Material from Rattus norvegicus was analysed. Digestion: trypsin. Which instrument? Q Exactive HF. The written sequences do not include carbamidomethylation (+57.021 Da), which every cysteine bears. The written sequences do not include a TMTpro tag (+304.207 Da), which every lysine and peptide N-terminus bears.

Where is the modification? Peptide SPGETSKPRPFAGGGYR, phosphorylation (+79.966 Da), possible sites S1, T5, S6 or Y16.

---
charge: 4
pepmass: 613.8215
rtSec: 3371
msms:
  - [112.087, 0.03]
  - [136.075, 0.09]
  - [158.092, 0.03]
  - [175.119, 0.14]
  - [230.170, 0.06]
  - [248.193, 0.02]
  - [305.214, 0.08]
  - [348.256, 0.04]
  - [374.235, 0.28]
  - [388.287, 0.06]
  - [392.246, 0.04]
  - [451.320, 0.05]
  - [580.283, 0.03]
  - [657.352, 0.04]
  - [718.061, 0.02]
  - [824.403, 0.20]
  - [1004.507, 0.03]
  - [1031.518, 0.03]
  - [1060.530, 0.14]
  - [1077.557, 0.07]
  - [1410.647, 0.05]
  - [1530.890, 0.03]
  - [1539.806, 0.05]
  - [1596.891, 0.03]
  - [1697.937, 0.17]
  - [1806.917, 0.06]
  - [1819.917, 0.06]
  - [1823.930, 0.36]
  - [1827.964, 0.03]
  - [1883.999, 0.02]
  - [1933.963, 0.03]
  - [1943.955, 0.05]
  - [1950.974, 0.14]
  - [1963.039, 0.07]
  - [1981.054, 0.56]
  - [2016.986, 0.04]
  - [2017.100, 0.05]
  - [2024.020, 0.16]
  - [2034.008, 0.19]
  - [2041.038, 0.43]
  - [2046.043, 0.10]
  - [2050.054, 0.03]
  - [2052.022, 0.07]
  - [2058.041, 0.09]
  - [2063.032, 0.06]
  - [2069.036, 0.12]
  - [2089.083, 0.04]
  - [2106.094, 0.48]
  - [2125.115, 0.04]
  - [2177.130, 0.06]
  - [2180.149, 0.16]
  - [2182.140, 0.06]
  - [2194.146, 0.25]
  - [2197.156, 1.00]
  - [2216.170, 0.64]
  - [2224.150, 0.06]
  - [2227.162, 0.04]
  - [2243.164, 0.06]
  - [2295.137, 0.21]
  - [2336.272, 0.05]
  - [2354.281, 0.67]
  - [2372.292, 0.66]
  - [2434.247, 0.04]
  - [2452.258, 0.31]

The modified residue is S1: S(+79.97)PGETSKPRPFAGGGYR. On the basis of y13 at 1697.937, y15 at 1883.999 and y16 at 1981.054, the site that fits is S1, not T5. Fits S1, not S6: y12 at 1596.891, y13 at 1697.937 and y16 at 1981.054. Fits S1, not Y16: y8 at 824.403, y13 at 1697.937 and y16 at 1981.054.

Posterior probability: 0.99
Annotation:
y16 1981.054
b14-NH3 2041.038
precursor 2452.258
y8 824.403
y13 1697.937
y1 175.119
y10-NH3 1060.530
immonium Y 136.075
whole tag 305.214
y16-H2O 1963.039
y10 1077.557
b15-H3PO4 2017.100
b4-H3PO4 657.352
y1-NH3 158.092
y12 1596.891
y6 580.283
b9-H3PO4 1530.890
immonium R-NH3 112.087
y15 1883.999